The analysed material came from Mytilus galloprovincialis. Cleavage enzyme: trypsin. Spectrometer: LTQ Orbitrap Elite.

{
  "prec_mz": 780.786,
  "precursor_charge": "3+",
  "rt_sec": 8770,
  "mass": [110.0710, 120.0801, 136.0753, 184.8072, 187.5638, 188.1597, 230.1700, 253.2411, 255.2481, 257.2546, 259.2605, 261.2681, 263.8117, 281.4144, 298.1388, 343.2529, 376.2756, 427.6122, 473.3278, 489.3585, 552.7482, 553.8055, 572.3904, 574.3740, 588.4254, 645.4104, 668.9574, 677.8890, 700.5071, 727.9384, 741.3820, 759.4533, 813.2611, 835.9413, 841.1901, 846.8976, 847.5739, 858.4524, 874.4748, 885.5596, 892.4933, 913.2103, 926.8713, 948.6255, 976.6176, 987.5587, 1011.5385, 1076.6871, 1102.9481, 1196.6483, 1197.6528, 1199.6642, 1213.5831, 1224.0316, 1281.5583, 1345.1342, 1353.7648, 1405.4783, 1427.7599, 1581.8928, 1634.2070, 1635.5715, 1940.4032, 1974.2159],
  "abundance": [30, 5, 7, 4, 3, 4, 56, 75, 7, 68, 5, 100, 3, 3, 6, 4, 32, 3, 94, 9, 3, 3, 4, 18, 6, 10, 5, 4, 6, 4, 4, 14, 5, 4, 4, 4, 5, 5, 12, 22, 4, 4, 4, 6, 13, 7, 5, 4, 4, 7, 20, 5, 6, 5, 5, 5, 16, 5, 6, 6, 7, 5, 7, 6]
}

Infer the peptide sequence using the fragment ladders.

From precursor m/z 780.786 and charge 3+, the neutral mass comes to 2339.336 Da.

From a start of water plus a proton (19.018), the y ions read from the C-terminal end:
y1 376.2756: +357.2578 = K(+229.16)
y2 473.3278: +97.0522 = P
y3 574.3740: +101.0462 = T
y4 645.4104: +71.0364 = A
y5 759.4533: +114.0429 = N
y6 874.4748: +115.0215 = D
y7 987.5587: +113.0839 = L/I
What is left from the last y ion to MH+: 1352.78 = a stretch that the mass alone does not identify

b fragments, read from the N-terminus, starting with one proton (1.007):
b1 343.2529: +342.2456 = L/I with the terminal +229.16
b2 700.5071: +357.2542 = K(+229.16)
b3 847.5739: +147.0668 = F
b4 976.6176: +129.0437 = E
b? 1353.7648: +377.1472 = a stretch that the mass alone does not identify
b? 1581.8928: +228.1280 = perhaps D + L/I, or E + V (order unknown)

From these steps alone: [+229.1629]-LK[+229.1629]FE(377.1472 Da)LDNATPK[+229.1629]. L stands for leucine or isoleucine, which have the same mass.

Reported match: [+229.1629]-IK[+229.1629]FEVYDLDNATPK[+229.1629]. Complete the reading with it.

VYD weighs 377.159, for the gap of 377.1472.
Peptide mass: 2339.335 Da (calculated).

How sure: high, 99%
Marked peaks:
120.08 → F immonium
136.08 → Y immonium
230.17 → intact tag
343.25 → b1
376.28 → y1
473.33 → y2
574.37 → y3
645.41 → y4
700.51 → b2
759.45 → y5
847.57 → b3
874.47 → y6
948.63 → a4
976.62 → b4
987.56 → y7
1353.76 → b7
1581.89 → b9